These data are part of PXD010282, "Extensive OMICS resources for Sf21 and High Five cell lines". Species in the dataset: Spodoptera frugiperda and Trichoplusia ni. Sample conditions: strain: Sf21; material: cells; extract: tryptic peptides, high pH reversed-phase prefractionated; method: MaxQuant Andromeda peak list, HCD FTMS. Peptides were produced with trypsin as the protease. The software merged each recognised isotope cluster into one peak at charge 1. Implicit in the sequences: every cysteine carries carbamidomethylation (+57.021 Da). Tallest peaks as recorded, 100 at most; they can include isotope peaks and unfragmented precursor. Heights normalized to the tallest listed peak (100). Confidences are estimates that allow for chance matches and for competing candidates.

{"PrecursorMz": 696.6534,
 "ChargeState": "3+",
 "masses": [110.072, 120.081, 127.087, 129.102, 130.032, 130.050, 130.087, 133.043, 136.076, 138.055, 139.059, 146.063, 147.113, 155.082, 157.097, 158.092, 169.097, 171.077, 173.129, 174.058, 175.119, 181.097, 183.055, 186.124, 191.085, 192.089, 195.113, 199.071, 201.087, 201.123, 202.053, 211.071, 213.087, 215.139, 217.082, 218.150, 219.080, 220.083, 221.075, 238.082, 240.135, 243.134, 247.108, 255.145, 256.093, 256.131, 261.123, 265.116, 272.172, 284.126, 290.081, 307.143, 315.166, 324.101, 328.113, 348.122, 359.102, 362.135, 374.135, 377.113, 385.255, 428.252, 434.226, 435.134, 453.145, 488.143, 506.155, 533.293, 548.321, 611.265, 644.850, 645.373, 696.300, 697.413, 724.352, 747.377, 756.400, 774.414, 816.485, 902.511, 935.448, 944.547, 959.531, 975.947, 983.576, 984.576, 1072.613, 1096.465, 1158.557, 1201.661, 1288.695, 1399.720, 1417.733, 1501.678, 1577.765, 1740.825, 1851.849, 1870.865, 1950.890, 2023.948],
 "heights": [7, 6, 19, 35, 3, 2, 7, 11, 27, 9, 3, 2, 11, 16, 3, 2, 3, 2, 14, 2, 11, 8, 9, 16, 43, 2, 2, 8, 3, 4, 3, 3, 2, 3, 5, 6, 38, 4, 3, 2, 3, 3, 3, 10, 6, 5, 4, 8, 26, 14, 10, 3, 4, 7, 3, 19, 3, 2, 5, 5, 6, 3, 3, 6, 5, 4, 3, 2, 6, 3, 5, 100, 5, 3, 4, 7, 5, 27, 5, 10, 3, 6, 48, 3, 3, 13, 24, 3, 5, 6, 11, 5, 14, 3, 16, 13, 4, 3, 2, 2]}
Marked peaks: C(cam) immonium = 133.043; Y immonium = 136.076; b2-64 = 155.082; y1-17 = 158.092; y1 = 175.119; internal GK = 186.124; a2 = 191.085; a2 iso1 = 192.089; internal ES-18 = 199.071; internal AE = 201.087; internal EL-28 = 215.139; internal ES = 217.082; b2 = 219.080; b2 iso1 = 220.083; internal EL = 243.134; y2-17 = 255.145; internal PY = 261.123; y2 = 272.172; b3-64 = 284.126; internal CE = 290.081; internal GKE = 315.166; internal YC = 324.101; b3 = 348.122; internal CES-18 = 359.102; internal CES = 377.113; y3 = 385.255; internal ELGK = 428.252; internal EYC-18 = 435.134; internal EYC = 453.145; internal CESE = 506.155; y4 = 548.321; y11^2+ = 644.850; y5 = 645.373; y6-18 = 756.400; y6 = 774.414; y7 = 902.511; y8 = 959.531; y9 = 1072.613; y10 = 1201.661; y11 = 1288.695; y12-18 = 1399.720; y12 = 1417.733; y13 = 1577.765; y14 = 1740.825; y15-18 = 1851.849
ID: M(+15.99)AEYCESELGKEPYLPR - 0.99
Theoretical neutral mass: 2086.9340 Da | Error: +2.1 ppm | Explained intensity: 68% | Neutral mass: 2086.938 Da | Stretches of unproven order: M1-A2